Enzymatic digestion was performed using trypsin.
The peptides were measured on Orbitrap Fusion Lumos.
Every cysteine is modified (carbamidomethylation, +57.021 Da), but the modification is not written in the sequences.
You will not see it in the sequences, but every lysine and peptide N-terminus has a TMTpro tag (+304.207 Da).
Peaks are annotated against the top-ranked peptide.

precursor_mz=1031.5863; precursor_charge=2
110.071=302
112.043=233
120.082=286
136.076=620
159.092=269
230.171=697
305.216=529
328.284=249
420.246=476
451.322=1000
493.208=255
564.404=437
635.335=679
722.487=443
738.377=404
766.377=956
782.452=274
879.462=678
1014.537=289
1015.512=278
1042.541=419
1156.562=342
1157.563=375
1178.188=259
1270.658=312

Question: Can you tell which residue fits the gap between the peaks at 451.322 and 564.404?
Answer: Observed difference: 113.082. Matching residue: leucine or isoleucine (L/I). Residue mass: 113.084.

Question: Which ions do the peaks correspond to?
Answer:
451.322 y1
564.404 y2
722.487 y4
420.246 b1
635.335 b4
766.377 b5
879.462 b6
1042.541 b7
1156.562 b8
738.377 a5
1014.537 a7
136.076 imm. Y
305.216 intact tag
1157.563 b8 M+1

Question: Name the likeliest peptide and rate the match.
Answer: DASGMLYNLASAIK
Confidence: near certain, 99%

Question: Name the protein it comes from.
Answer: Serine/threonine-protein kinase DCLK1 (Dclk1, Q9JLM8), residues 503 to 516.

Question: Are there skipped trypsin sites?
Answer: None present.